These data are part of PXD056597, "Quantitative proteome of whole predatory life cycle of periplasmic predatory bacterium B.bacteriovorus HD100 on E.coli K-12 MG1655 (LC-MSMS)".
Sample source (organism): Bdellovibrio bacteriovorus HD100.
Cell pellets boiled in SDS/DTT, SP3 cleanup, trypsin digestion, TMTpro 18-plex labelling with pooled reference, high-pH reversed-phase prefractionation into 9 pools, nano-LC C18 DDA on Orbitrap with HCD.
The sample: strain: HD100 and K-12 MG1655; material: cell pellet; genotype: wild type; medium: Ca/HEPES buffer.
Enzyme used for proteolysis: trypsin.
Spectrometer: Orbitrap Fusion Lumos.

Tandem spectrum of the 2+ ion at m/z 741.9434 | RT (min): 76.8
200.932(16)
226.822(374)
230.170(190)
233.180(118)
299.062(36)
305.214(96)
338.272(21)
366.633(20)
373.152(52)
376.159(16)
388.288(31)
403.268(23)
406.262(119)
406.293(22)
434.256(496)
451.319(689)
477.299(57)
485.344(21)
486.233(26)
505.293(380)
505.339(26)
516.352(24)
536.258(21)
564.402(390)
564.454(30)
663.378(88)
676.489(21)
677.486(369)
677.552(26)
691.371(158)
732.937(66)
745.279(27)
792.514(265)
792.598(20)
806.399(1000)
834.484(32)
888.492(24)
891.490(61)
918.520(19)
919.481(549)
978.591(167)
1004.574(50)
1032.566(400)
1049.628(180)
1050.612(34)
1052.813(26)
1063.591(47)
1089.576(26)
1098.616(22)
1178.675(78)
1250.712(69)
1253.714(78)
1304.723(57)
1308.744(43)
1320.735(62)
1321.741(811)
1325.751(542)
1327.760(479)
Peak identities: {"y1": 451.319, "y2": 564.402, "y3": 677.486, "y4": 792.514, "y5": 978.591, "y6": 1049.628, "b1": 434.256, "b2": 505.293, "b3": 691.371, "b4": 806.399, "b5": 919.481, "b6": 1032.566, "a1": 406.262, "a2": 477.299, "a3": 663.378, "a5": 891.490, "a6": 1004.574, "prec-H2O^2": 732.937, "int(AWD)": 373.152, "int(AWDI)": 486.233, "intact tag": 305.214}
Peptide candidates:
1) [TMTpro]-EAWDIIK[TMTpro] (very strong)
Mods: a TMTpro tag on the N-terminus and a TMTpro tag on K7
Formula: C57[13C]14H113N11[15N]4O18
Monoisotopic mass: 1481.8739 Da
Precursor error: -1.1 ppm
Backbone bonds with an ion: 6 of 6
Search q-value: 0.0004
Species: Bdellovibrio bacteriovorus
Measured neutral mass: 1481.872 Da
Residues whose order the peaks leave open: none